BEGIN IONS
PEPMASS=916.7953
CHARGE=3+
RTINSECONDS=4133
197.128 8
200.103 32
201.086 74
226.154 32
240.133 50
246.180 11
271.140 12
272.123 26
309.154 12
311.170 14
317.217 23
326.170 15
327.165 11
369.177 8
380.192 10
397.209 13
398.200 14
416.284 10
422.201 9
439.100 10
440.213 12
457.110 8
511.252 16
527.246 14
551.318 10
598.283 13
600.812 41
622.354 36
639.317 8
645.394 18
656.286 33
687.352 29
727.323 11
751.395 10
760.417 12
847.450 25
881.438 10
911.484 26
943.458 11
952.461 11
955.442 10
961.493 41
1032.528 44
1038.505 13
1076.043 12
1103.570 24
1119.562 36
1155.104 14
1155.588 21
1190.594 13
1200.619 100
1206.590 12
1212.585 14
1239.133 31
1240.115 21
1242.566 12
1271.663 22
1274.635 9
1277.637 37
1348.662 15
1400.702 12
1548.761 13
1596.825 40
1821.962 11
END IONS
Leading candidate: AQ[+0.9840]APAASAEEPKPVEAPAANSDQTVAVK
Estimated probability: 0.95
Close rivals: none found
Formula: C117H190N32O44
Mass error: +1.0 ppm
Intensity explained: 73%
Bond coverage: 20 of 27
Precursor neutral mass: 2747.364 Da
Residues whose order the peaks leave open: A1-Q2, A8-E10, P11-K12, P13-V14, Q23-T24, V27-K28
Annotated peaks: 197.128 int. PV; 201.086 b2+; 226.154 int. PK; 240.133 int. APA; 246.180 y2+; 272.123 b3+; 311.170 int. APAA; 317.217 y3+; 326.170 int. PVE; 327.165 int. PAAS; 369.177 b4+; 397.209 int. PVEA; 398.200 int. PAASA; 416.284 y4+; 422.201 b5-H2O+; 440.213 b5+; 511.252 b6+; 527.246 int. PAASAE; 551.318 int. PKPVE; 598.283 b7+; 600.812 y12++; 622.354 int. PKPVEA; 645.394 y6+; 760.417 y7+; 847.450 y8+; 911.484 y18++; 961.493 y9+; 1032.528 y10+; 1076.043 y21++; 1103.570 y11+; 1119.562 y22++; 1190.594 y24++; 1200.619 y12+; 1239.133 y25++; 1271.663 y13+; 1274.635 y26++; 1348.662 b14+; 1400.702 y14+; 1548.761 b16+; 1596.825 y16+; 1821.962 y18+

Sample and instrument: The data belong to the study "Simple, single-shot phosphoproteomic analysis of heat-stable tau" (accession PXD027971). Species in the dataset: Macaca mulatta and Rattus norvegicus. Experimental condition: material: dorsolateral prefrontal cortex; time: 15.5 years of age; age group: young; extract: heat-stable fraction, total lysate (unenriched). Digested with trypsin. Run on Q Exactive.